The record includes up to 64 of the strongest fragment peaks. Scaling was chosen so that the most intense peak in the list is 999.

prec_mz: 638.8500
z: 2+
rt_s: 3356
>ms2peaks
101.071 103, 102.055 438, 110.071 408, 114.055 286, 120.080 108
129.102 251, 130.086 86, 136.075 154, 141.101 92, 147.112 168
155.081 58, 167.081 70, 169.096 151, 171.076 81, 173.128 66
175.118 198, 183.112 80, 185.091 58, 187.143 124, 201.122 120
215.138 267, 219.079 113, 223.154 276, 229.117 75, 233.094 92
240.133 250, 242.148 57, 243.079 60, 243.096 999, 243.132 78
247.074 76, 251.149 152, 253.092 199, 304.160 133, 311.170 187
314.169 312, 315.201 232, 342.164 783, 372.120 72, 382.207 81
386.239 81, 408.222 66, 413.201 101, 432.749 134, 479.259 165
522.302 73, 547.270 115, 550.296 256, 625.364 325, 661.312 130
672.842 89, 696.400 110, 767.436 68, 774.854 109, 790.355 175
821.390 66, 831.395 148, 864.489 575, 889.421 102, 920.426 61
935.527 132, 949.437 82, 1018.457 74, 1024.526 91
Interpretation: (ac)-AEVAPAAPAAAPAK (0.99)
PTMs: acetylation on the N-terminus; Chemical formula: C57H93N15O18; Precursor mass error: +2.5 ppm; Bond coverage: 10 of 13; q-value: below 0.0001; Organism: Sparus aurata; Order taken from the database: P8-A10, P12-A13
Ions assigned:
imm. E 102.055
b1 114.055
y1-H2O 129.102
y1-NH3 130.086
int AP-CO 141.101
y1 147.112
int AP 169.096
y2-NH3 201.122
int EV 229.117
int APA 240.133
b2 243.096
int APAA 311.170
a3 314.169
y3 315.201
b3 342.164
y4 386.239
int PAAPA 408.222
b4 413.201
y10^2+ 432.749
int PAAPAA 479.259
y7 625.364
y8 696.400
y9 767.436
y10 864.489
y11 935.527
Likely interfering peptide: EMEVELEDER [z=2] - y1 175.118, y2 304.160, y5 661.312, y6 790.355, y7 889.421, y8 1018.457

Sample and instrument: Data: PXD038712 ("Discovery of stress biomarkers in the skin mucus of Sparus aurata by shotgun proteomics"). Organism of origin: Sparus aurata. Sample conditions: material: skin mucus; treatment: hypoxia. Cleaved with trypsin. The experiment used Q Exactive as its mass spectrometer.